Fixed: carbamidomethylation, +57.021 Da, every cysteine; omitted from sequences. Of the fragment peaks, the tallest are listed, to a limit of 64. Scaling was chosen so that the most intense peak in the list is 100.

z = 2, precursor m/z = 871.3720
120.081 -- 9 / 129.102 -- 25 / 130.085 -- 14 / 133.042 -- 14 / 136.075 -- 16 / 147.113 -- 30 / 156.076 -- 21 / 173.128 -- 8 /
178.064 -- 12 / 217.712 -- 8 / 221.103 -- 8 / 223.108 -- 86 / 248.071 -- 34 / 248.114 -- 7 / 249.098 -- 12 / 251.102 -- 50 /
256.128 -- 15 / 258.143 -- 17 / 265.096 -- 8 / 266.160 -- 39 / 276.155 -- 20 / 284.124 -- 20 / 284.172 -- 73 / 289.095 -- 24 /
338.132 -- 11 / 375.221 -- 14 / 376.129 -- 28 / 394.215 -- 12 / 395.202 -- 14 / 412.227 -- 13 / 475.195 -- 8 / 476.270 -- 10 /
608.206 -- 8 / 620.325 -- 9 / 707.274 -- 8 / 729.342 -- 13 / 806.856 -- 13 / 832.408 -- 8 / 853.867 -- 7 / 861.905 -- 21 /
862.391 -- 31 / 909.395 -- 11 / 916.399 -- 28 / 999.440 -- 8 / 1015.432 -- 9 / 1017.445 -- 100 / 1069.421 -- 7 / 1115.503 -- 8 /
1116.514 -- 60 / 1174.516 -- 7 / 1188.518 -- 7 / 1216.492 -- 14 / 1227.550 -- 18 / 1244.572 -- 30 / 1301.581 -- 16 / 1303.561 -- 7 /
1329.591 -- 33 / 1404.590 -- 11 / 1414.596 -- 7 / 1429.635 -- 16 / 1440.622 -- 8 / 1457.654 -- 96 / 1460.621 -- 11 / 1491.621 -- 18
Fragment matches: 147.11: y1, 276.16: y2, 375.22: y3, 476.27: y4, 620.33: y6, 1116.51: y10, 1244.57: y11, 251.10: b2, 338.13: b3, 129.10: y1-18, 130.09: y1-17, 258.14: y2-18, 999.44: y9-18, 1227.55: y11-17, 608.21: b5-18, 707.27: b6-18, 223.11: a2, 862.39: p-18(2+), 376.13: SCQ internal, 475.20: SCQV internal, 133.04: imm(C(cam)), 136.08: imm(Y)
Candidate: SYSCQVMHEGSTVEK (90%)
Mods: only the fixed ones
Molecular formula: C71H112N20O27S2
Calculated monoisotopic mass: 1740.7447 Da
Cleavages seen: 9 of 14
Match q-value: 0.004
Protein: Immunoglobulin lambda-like polypeptide 1 (IGLL1, P15814)
Protein positions: 191-205
Protein's organism: Homo sapiens
Measured neutral mass: 1740.729 Da
Residues whose order the peaks leave open: S1-Y2, V6-E9, G10-S11

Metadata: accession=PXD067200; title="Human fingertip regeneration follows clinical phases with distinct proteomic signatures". Taxonomy: Homo sapiens. Sample details: material: wound fluid; clinical group: fingertip amputation wound; treatment: silicone finger cap. Proteolysis was carried out with trypsin. Instrument: Q Exactive HF.